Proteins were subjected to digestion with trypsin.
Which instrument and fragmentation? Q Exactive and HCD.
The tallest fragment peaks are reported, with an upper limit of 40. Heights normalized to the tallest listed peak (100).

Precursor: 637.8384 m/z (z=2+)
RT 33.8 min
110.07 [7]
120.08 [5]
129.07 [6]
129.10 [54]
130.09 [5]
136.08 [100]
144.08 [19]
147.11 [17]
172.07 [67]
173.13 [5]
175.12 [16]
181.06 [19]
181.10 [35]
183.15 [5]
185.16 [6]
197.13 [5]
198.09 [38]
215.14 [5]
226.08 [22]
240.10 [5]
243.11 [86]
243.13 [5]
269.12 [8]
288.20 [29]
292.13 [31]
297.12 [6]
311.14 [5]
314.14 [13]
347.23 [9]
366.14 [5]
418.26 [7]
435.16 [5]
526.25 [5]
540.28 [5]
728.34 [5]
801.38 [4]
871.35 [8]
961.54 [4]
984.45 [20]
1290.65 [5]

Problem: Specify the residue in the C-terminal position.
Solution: Lysine [K].

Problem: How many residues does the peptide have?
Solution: 12 amino acid residues.

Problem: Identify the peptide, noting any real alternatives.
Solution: (+43.01)-QAASSLQQASLK [85%]; something else [15%]

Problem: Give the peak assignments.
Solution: 147.11 is y1+ | 347.23 is y3+ | 418.26 is y4+ | 961.54 is y9+ | 172.07 is b1+ | 243.11 is b2+ | 314.14 is b3+ | 129.10 is y1-H2O+ | 130.09 is y1-NH3+ | 226.08 is b2-NH3+ | 297.12 is b3-NH3+ | 144.08 is a1+

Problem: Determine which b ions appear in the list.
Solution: b1, b2 and b3.